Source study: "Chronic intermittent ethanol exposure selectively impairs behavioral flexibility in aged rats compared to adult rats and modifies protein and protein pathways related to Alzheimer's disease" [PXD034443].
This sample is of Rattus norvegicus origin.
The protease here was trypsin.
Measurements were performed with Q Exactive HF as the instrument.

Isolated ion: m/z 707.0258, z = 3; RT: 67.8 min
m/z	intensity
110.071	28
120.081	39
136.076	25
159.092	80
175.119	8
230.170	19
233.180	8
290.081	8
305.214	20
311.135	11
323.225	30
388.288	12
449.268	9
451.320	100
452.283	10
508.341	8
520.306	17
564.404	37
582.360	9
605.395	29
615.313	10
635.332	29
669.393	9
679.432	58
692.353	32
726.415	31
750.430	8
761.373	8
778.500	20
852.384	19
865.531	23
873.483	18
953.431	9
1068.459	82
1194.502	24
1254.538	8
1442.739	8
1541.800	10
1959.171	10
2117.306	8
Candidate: (+304.21)-GSADGC(+57.02)TDWSVDIK(+304.21)
Posterior probability: 99%
Explained intensity: 58%
Bond coverage: 12 of 13
From protein: Interleukin-1 receptor accessory protein-like 1 (Il1rapl1, P59824)
Order taken from the database: G1-S2
Identified fragments:
159.09: imm(W)
305.21: intact tag
449.27: b2
451.32: y1
520.31: b3
564.40: y2
635.33: b4
679.43: y3
692.35: b5
778.50: y4
852.38: b6
865.53: y5
953.43: b7
1068.46: b8
1254.54: b9